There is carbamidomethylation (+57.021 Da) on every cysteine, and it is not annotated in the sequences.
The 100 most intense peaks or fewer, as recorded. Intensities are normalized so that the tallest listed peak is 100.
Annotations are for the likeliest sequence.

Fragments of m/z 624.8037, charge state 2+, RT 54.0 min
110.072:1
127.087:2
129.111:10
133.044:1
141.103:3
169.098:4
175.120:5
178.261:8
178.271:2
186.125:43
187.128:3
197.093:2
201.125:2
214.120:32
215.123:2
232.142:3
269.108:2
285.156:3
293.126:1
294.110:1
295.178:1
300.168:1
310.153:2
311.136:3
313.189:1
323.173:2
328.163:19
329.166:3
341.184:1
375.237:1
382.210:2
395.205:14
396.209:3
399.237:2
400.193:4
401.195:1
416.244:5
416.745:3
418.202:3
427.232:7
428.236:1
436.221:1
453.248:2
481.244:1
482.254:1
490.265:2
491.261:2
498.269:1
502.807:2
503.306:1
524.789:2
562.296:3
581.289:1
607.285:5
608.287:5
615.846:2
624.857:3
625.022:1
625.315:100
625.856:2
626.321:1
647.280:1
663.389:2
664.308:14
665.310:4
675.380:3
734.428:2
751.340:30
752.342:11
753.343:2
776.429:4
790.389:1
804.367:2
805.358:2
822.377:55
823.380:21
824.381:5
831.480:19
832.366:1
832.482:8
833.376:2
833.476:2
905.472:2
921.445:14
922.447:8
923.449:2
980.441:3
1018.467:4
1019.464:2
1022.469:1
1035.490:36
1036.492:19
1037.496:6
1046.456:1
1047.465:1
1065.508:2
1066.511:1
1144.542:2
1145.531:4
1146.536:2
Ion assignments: 175.120 (y1), 232.142 (y2), 395.205 (y3), 607.285 (y5), 664.308 (y6), 751.340 (y7), 822.377 (y8), 921.445 (y9), 1035.490 (y10), 214.120 (b2), 328.163 (b3), 427.232 (b4), 498.269 (b5), 647.280 (y6-NH3), 804.367 (y8-H2O), 805.358 (y8-NH3), 1018.467 (y10-NH3), 197.093 (b2-NH3), 310.153 (b3-H2O), 311.136 (b3-NH3), 481.244 (b5-NH3), 186.125 (a2), 300.168 (a3), 399.237 (a4), 285.156 (int(NVA)), 313.189 (int(VNV)), 187.128 (a2 iso1), 215.123 (b2 iso1), 329.166 (b3 iso1), 396.209 (y3 iso1), 428.236 (b4 iso1), 665.310 (y6 iso1), 752.342 (y7 iso1), 753.343 (y7 iso2), 823.380 (y8 iso1), 824.381 (y8 iso2), 922.447 (y9 iso1), 923.449 (y9 iso2), 1019.464 (y10-NH3 iso1), 1036.492 (y10 iso1), 1037.496 (y10 iso2)
Assignment: NVNVASGPDYGR (confident, 99%)
Formula: C52H81N17O19
Precursor mass error: +2.7 ppm
Backbone bonds with an ion: 9 of 11
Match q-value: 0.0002
Protein match: Probable 2-methylcitrate dehydratase protein (RHE_CH01981, Q2K8S0)
Observed mass: 1247.593 Da
Order not shown by the fragments: N1-V2, P8-D9

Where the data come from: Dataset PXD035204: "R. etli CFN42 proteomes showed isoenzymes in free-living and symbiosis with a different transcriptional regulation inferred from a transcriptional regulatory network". The sample analysed here came from Rhizobium etli CFN 42. Digestion: trypsin. Acquisition details: instrument LTQ, fragmentation HCD.